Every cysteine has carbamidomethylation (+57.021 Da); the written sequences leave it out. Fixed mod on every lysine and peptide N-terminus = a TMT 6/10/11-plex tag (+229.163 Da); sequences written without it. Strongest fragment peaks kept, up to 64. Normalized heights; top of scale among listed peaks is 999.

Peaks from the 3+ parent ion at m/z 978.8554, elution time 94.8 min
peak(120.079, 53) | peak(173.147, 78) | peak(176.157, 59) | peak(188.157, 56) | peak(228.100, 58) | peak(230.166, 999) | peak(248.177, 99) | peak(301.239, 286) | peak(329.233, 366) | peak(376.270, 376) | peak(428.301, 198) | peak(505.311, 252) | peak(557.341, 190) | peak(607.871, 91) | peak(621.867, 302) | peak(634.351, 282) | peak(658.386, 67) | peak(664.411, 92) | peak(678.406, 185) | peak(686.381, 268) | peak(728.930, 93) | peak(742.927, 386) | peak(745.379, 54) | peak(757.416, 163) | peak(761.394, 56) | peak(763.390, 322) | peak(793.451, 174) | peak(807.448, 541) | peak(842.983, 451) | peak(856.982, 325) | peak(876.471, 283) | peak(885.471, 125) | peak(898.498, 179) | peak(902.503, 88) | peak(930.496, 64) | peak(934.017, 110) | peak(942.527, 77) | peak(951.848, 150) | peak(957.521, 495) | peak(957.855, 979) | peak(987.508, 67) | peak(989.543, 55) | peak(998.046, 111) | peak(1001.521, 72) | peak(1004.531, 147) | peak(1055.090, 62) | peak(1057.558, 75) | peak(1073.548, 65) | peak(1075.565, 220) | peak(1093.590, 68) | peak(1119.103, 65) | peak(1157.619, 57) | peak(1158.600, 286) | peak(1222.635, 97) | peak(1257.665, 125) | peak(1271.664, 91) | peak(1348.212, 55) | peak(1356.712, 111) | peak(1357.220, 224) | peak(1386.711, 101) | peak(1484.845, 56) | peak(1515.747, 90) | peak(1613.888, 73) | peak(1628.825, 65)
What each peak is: 230.166 cleaved tag; 957.855 parent-CH4SO^3+i; 807.448 b10^2; 957.521 parent-CH4SO^3; 742.927 b9^2; 376.270 y1; 329.233 b1; 856.982 b11^2; 763.390 y4; 621.867 b7^2; 301.239 a1; 1158.600 y8-CH4SO; 876.471 y5; 634.351 y3; 686.381 b4; 505.311 y2; 1075.565 y7; 428.301 b2; 557.341 b3; 678.406 b8^2; 757.416 b5; 1004.531 y6; 885.471 b6; 1257.665 y9-CH4SO; 1386.711 y10-CH4SO; 1515.747 y11-CH4SO; 1057.558 y7-H2O; 1613.888 b10; 987.508 y6-NH3; 658.386 a4; 1628.825 y12-CH4SO; 930.496 b12^2; 1484.845 b9; 745.379 y4-H2O
Assignment: VVEEAQKLEEVM(ox)AQLEEEK
Confidence in the match: 0.99
Mods: oxidation on M12 | Chemical formula: C119[13C]12H219N26[15N]3O43S | Cleavages seen: 18 of 18 | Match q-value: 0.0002 | Protein's organism: Mus musculus | Precursor neutral mass: 2933.544 Da

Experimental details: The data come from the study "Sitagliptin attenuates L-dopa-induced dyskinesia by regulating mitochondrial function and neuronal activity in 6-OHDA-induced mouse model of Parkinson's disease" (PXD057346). The specimen is from Mus musculus. Recorded for this sample: run type: fraction series; material: striatum; mixed conditions: vehicle + L-dopa and sitagliptin + L-dopa; fraction: fraction 07. The proteins were cleaved with trypsin. Acquired on Orbitrap Exploris 240 with HCD.